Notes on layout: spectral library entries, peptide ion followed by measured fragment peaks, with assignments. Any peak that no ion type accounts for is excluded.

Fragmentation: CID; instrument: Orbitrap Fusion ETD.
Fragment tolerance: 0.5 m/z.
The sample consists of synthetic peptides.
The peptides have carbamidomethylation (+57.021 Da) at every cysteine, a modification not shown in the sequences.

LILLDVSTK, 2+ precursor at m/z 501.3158
mz[199.1] = 0.26 a2
mz[227.1] = 0.30 b2
mz[335.1] = 0.02 y3
mz[340.1] = 0.09 b3
mz[388.2] = 0.05 y7 2+
mz[434.2] = 0.02 y4
mz[453.3] = 0.03 b4
mz[492.0] = 0.11 p-H2O 2+
mz[549.2] = 0.08 y5
mz[550.1] = 0.01 y5 isotope
mz[662.3] = 0.17 y6
mz[663.4] = 0.05 y6 isotope
mz[775.4] = 1.00 y7
mz[776.4] = 0.22 y7 isotope
Assignment confidence: 0.99

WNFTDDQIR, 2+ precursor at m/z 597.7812
mz[284.0] = 0.31 b2-NH3
mz[288.1] = 0.15 y2
mz[301.0] = 0.32 b2
mz[416.3] = 0.13 y3
mz[448.1] = 0.25 b3
mz[521.2] = 0.12 a4
mz[531.2] = 0.23 y4
mz[549.2] = 0.09 b4
mz[588.5] = 0.86 p-H2O 2+
mz[646.3] = 0.22 y5
mz[664.3] = 0.08 b5
mz[747.3] = 0.58 y6
mz[748.4] = 0.11 y6 isotope
mz[762.2] = 0.08 b6-NH3
mz[890.3] = 0.09 b7-NH3
mz[894.4] = 1.00 y7
mz[895.3] = 0.28 y7 isotope
mz[1003.4] = 0.15 b8-NH3
mz[1008.4] = 0.09 y8
Assignment confidence: 0.99

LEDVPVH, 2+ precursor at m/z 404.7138
mz[156.0] = 0.03 y1
mz[215.0] = 0.33 a2
mz[243.1] = 0.47 b2
mz[352.1] = 0.19 y3
mz[353.1] = 0.02 y3 isotope
mz[358.2] = 0.12 b3
mz[359.1] = 0.03 b3 isotope
mz[429.2] = 0.04 a4
mz[451.2] = 0.08 y4
mz[457.2] = 0.07 b4
mz[566.3] = 1.00 y5
mz[567.2] = 0.19 y5 isotope
mz[695.3] = 0.07 y6
mz[696.1] = 0.02 y6 isotope
Assignment confidence: 0.95

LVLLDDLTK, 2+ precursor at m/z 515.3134
mz[185.1] = 0.19 a2
mz[213.1] = 0.26 b2
mz[326.2] = 0.09 b3
mz[409.1] = 0.07 y7 2+
mz[411.3] = 0.02 a4
mz[439.2] = 0.05 b4
mz[554.3] = 0.01 b5
mz[591.2] = 0.13 y5
mz[592.3] = 0.02 y5 isotope
mz[704.3] = 0.21 y6
mz[705.3] = 0.05 y6 isotope
mz[782.4] = 0.01 b7
mz[817.4] = 1.00 y7
mz[818.3] = 0.26 y7 isotope
mz[883.4] = 0.01 b8
Assignment confidence: 0.99

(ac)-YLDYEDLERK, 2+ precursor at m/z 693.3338
mz[303.1] = 0.23 y2
mz[319.0] = 0.11 b2
mz[432.2] = 0.10 y3
mz[434.1] = 0.30 b3
mz[435.1] = 0.10 b3 isotope
mz[476.7] = 0.42 y7 2+
mz[527.3] = 0.10 y4-H2O
mz[528.3] = 0.20 y4-NH3
mz[534.4] = 0.33 y8 2+
mz[545.3] = 0.64 y4
mz[546.3] = 0.19 y4 isotope
mz[591.0] = 1.00 y9 2+
mz[597.2] = 0.13 b4
mz[643.2] = 0.06 y5-NH3
mz[660.3] = 0.38 y5
mz[684.5] = 0.36 p-H2O 2+
mz[726.2] = 0.08 b5
mz[771.3] = 0.07 y6-H2O
mz[789.3] = 0.42 y6
mz[790.3] = 0.18 y6 isotope
mz[841.3] = 0.08 b6
mz[934.5] = 0.06 y7-H2O
mz[935.4] = 0.06 y7-NH3
mz[952.4] = 0.31 y7
mz[953.3] = 0.22 y7 isotope
mz[954.3] = 0.10 b7
mz[1067.4] = 0.42 y8
mz[1068.4] = 0.30 y8 isotope
mz[1180.5] = 0.07 y9
mz[1181.6] = 0.06 y9 isotope
mz[1239.4] = 0.13 b9
mz[1240.5] = 0.10 b9 isotope
Assignment confidence: 0.90

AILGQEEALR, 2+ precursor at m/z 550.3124
mz[175.1] = 0.05 y1
mz[185.0] = 0.13 b2
mz[288.1] = 0.06 y2
mz[298.2] = 0.11 b3
mz[359.2] = 0.08 y3
mz[458.2] = 0.87 y8 2+
mz[483.2] = 0.07 b5
mz[488.2] = 0.09 y4
mz[541.0] = 1.00 p-H2O 2+
mz[612.4] = 0.05 b6
mz[617.3] = 0.15 y5
mz[741.3] = 0.06 b7
mz[745.3] = 0.10 y6
mz[802.3] = 0.53 y7
mz[803.3] = 0.11 y7 isotope
mz[915.4] = 0.39 y8
mz[916.4] = 0.10 y8 isotope
mz[925.4] = 0.11 b9
Assignment confidence: 0.90